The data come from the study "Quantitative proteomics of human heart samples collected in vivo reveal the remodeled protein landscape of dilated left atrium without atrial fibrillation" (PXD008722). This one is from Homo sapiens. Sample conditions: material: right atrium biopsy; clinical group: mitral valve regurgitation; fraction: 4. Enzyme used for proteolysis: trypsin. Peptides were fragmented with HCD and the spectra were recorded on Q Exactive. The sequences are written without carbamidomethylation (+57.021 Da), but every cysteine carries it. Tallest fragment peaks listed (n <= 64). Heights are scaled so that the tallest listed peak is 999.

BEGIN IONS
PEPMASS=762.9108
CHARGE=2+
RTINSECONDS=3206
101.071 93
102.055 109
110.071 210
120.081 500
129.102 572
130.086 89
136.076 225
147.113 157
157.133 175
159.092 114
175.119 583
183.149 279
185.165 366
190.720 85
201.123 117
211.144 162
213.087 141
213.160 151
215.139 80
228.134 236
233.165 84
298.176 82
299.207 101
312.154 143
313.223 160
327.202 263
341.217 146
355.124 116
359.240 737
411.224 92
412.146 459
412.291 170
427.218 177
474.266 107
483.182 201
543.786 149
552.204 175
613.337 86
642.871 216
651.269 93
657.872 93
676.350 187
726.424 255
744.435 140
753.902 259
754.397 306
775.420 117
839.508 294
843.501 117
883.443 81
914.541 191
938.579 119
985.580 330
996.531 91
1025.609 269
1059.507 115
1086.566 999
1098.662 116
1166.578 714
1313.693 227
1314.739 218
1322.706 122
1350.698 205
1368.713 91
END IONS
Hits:
#1 (pyro)-QENGASVILRDIAR (99%)
Monoisotopic mass: 1523.8056 Da
Mass error: +0.9 ppm
Intensity explained: 41%
From protein: Elongation factor 1-delta (EEF1D, P29692)
Residues: 39-52
Taxon: Homo sapiens
Order not shown by the fragments: Q1-E2, S6-R10, I12-A13
Peak annotations:
- imm. Q, 101.071
- imm. E, 102.055
- y1, 175.119
- a2, 213.087
- b3, 355.124
- y3, 359.240
- b4, 412.146
- y4, 474.266
- b5, 483.182
- b6-H2O, 552.204
- y5-NH3, 613.337
- y12^2+, 642.871
- b7-H2O, 651.269
- y6-NH3, 726.424
- parent-H2O^2+, 753.902
- parent-NH3^2+, 754.397
- y7-NH3, 839.508
- y8-NH3, 938.579
- y9-NH3, 1025.609
- b11, 1166.578
- a13, 1322.706
- b13, 1350.698